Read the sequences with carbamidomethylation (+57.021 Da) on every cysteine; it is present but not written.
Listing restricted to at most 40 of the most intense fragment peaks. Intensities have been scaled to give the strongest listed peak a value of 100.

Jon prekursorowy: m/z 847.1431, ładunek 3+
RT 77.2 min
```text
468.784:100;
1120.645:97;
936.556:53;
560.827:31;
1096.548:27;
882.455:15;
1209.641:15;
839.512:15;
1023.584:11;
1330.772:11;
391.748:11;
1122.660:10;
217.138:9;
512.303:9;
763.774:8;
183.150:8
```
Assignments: 391.748 y7^2 | 839.512 y8 | 936.556 y9 | 468.784 y9^2 | 1023.584 y10 | 512.303 y10^2 | 1120.645 y11 | 560.827 y11^2 | 1330.772 y13 | 882.455 b9 | 1096.548 b11 | 1209.641 b12
Sequences that fit:
1. TGGPEVLEVVDLPLPSPGPGQILVR | 90%
Modifications: none
Theoretical neutral mass: 2538.4057 Da
Precursor error: +0.7 ppm
Share of listed intensity explained: 92%
Cleavages seen: 8 of 24
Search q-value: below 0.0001
Source protein: Quinone oxidoreductase (qor, A0A0H3CEK4)
Measured neutral mass: 2538.407 Da
Stretches of unproven order: T1-V9, V10-D11, P13-L14, P19-R25

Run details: This sample is of Caulobacter vibrioides origin. Recorded for this sample: strain: NA1000 derivative; material: cells; extract: anti-FLAG co-immunoprecipitation after formaldehyde crosslinking. Peptides were produced with trypsin as the protease. The mass spectrometer used was Q Exactive Plus, with HCD as the fragmentation method.